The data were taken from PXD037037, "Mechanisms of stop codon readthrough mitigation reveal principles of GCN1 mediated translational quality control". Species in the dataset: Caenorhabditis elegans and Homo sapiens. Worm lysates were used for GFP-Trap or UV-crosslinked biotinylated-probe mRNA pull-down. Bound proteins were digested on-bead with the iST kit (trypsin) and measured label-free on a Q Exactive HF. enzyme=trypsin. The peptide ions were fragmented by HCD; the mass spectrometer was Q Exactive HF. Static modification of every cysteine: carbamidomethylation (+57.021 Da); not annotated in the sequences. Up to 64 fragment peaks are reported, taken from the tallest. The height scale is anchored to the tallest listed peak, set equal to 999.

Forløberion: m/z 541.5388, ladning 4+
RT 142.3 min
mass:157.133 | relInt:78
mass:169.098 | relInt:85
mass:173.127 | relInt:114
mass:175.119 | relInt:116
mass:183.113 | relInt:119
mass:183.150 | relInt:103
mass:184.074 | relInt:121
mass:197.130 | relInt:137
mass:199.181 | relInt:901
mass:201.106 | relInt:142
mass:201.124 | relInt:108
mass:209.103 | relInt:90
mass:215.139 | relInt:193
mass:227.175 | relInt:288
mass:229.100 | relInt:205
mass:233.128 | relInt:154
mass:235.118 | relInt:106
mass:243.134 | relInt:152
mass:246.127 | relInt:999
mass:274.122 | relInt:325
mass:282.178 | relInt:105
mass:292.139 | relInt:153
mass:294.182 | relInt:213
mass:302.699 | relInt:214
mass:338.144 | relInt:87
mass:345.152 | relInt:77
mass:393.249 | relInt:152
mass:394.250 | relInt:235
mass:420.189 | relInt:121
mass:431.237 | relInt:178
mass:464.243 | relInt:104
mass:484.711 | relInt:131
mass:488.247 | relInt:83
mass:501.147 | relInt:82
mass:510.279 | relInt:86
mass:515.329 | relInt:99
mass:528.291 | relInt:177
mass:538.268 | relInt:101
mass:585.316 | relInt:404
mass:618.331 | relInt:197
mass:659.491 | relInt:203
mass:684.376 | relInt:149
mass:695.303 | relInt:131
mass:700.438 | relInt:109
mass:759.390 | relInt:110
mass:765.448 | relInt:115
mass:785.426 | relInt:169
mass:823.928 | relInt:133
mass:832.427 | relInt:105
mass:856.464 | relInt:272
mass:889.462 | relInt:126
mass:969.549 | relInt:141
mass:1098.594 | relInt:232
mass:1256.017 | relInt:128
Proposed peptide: IICLEDLAHEIATVGPHFK
ID confidence: 99%
Alternatives: none found
Modified residues: only the fixed ones | Chemical formula: C98H155N25O28S | Calculated mass: 2162.1194 Da | Precursor mass error: +3.1 ppm | Explained intensity: 41% | Protein match: Large ribosomal subunit protein uL30 (rpl-7, O01802) | Location: 180-198 | Species: Caenorhabditis elegans | Neutral mass: 2162.126 Da | Order taken from the database: C3-L4, E5-A8, F18-K19
Fragment matches: 199.181 -> a2, 227.175 -> b2, 292.139 -> GPH internal, 294.182 -> y2, 338.144 -> AHE internal, 431.237 -> y3, 510.279 -> y4-18, 528.291 -> y4, 585.316 -> y5, 618.331 -> y11^2, 684.376 -> y6, 759.390 -> y14-17^2, 785.426 -> y7, 823.928 -> y15-17^2, 832.427 -> y15^2, 856.464 -> y8, 969.549 -> y9, 1098.594 -> y10